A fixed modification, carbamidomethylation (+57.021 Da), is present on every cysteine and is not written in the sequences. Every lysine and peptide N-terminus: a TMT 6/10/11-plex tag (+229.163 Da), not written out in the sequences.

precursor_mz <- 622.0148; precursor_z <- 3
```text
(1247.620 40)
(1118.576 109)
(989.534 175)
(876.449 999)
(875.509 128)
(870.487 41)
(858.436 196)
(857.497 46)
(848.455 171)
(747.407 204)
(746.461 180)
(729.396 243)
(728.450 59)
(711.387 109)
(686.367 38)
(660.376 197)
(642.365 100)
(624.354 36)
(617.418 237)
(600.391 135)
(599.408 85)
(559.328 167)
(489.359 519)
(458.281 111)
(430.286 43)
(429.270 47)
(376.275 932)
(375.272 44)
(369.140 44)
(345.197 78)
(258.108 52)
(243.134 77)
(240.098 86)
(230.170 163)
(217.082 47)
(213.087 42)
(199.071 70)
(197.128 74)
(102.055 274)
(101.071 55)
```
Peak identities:
  101.071 imm(Q)
  102.055 imm(E)
  199.071 int. SE-H2O
  217.082 int. SE
  230.170 cleaved tag
  240.098 int. EQ-H2O
  243.134 int. EI
  258.108 int. EQ
  345.197 b1
  376.275 y1
  430.286 a2
  458.281 b2
  489.359 y2
  559.328 b3
  599.408 y3-H2O
  600.391 y3-NH3
  617.418 y3
  642.365 b4-H2O
  660.376 b4
  728.450 y4-H2O
  729.396 b5-H2O
  746.461 y4
  747.407 b5
  848.455 a6
  857.497 y5-H2O
  858.436 b6-H2O
  875.509 y5
  876.449 b6
  989.534 b7
  1118.576 b8
  1247.620 b9
Best hit: DLTTSEIEEQIK
Assignment confidence: near certain
Modified residues: only the fixed ones
Elemental formula: C75[13C]8H140N16[15N]2O29
Precursor error: -0.9 ppm
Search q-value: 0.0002
Protein: Large ribosomal subunit protein uL29 (rpmC, P66172)
Position in protein: 8-19
Observed mass: 1863.023 Da

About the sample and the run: The sample was taken from Staphylococcus aureus. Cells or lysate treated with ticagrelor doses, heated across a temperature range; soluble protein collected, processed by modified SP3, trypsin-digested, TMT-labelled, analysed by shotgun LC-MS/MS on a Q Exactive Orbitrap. Cleaved with trypsin. MS used: Q Exactive.